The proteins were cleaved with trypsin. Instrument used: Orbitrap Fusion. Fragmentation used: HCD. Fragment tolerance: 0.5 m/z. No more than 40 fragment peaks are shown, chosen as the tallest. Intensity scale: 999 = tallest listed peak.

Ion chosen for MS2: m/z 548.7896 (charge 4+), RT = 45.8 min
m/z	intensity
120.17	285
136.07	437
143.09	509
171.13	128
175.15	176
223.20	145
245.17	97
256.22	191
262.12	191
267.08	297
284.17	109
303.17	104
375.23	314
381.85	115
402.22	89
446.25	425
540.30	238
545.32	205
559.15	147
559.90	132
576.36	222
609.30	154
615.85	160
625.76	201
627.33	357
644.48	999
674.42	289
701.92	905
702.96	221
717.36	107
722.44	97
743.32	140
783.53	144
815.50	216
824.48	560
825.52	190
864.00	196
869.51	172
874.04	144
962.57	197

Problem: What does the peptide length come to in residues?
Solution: It contains 20 residues.

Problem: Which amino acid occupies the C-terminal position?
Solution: R, that is, arginine.

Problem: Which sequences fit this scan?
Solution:
#1 NLRGVSYDGLDRSVDVAISR [0.99]

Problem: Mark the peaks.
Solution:
mz,ion
136.07,imm(Y)
175.15,y1
245.17,y2-NH3
262.12,y2
375.23,y3
446.25,y4
540.30,b5
545.32,y5
559.15,y10^2
609.30,b6-H2O
615.85,y11^2
627.33,b6
644.48,y12^2
701.92,y13^2
717.36,b13^2
783.53,y14^2
815.50,b15-H2O^2
824.48,b15^2
874.04,b16^2
962.57,b9

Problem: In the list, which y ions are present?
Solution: y1, y2, y3, y4, y5, y10, y11, y12, y13 and y14.

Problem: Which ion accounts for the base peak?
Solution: At m/z 644.48: y12^2, corresponding to the last 12 residues (GLDRSVDVAISR), charge 2+.

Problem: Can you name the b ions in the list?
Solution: b5, b6, b9, b13, b15 and b16.